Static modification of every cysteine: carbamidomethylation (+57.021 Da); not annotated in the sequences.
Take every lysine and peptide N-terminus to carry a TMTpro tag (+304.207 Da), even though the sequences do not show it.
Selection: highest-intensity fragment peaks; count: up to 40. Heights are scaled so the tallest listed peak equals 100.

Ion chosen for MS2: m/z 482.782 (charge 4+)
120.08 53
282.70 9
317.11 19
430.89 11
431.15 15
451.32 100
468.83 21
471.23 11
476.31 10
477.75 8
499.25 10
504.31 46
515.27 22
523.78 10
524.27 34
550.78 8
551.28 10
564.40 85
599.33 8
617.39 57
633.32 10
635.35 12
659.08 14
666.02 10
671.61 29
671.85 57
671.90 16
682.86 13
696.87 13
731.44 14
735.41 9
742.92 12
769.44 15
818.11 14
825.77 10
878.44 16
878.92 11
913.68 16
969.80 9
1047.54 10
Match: AGALNSNDAFVLK
Probability correct: 99%
Lower-ranked matches: n/a
PTMs: only the fixed ones
Molecular formula: C74[13C]14H144N18[15N]4O25
Calculated monoisotopic mass: 1927.1024 Da
Intensity explained: 49%
Bond coverage: 6 of 12
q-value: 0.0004
Measured neutral mass: 1927.099 Da
Order not shown by the fragments: A1-A3, S6-D8, A9-V11
Annotation:
immonium F 120.08
y2^2 282.70
int. SND 317.11
int. NSND 431.15
y1 451.32
a3 476.31
b3 504.31
y2 564.40
b4 617.39
b5 731.44
b8 1047.54

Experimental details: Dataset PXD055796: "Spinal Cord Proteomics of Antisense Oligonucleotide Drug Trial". The sample comes from Homo sapiens. Experimental condition: run type: fraction series; material: spinal cord tissue; extract: high-pH reversed-phase peptide fraction; fraction: 05. The proteins had been digested by trypsin. Fragmentation: HCD; instrument: Orbitrap Astral.